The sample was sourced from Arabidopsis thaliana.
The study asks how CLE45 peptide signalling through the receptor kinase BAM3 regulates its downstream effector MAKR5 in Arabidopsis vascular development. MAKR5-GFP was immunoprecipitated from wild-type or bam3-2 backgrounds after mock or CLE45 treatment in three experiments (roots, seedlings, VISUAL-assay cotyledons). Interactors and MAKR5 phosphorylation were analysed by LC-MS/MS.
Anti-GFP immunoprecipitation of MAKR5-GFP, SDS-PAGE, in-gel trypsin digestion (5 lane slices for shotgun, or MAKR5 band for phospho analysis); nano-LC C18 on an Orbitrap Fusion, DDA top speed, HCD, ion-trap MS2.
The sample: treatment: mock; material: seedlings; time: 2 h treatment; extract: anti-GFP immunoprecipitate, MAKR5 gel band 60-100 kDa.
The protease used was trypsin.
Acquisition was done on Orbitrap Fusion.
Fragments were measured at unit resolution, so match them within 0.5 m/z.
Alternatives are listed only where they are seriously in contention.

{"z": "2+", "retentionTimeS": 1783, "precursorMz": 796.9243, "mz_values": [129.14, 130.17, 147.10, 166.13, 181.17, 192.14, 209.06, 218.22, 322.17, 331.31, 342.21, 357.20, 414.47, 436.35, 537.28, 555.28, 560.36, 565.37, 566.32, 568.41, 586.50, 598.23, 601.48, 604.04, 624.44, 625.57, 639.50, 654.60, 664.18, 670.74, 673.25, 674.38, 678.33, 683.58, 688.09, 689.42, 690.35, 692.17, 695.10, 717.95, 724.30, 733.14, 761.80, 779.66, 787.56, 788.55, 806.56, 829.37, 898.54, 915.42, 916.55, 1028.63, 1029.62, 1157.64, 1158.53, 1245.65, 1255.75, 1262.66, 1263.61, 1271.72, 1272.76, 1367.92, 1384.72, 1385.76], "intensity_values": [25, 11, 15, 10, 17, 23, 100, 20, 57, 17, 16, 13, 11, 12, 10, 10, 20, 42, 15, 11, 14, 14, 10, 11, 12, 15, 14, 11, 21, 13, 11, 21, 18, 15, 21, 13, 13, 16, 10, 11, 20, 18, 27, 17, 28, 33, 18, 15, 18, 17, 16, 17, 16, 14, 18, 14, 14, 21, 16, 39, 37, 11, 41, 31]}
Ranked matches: {"AHLNEIQINGGDIAK": "almost certain, 99%"}
Calculated monoisotopic mass: 1591.8318 Da | Explained intensity: 56% | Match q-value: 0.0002 | Measured neutral mass: 1591.834 Da | Order taken from the database: A1-H2, G10-D12
Peak identities: b2+ (209.06), b3+ (322.17), b5+ (565.37), y13+ (1384.72), y12+ (1271.72), y12+ isotope (1272.76), y13+ isotope (1385.76), y8+ (787.56), y1-H2O+ (129.14), b12+ (1262.66), y7+ (674.38), y6+ (560.36), y2+ (218.22), y9-NH3+ (898.54), b6+ (678.33), b7+ (806.56), y10+ (1028.63), y3+ (331.31), y9+ (915.42), a2+ (181.17), b12+ isotope (1263.61), y1+ (147.10), b5+ isotope (566.32), y11+ (1157.64), b12-NH3+ (1245.65), b4+ (436.35), a5+ (537.28)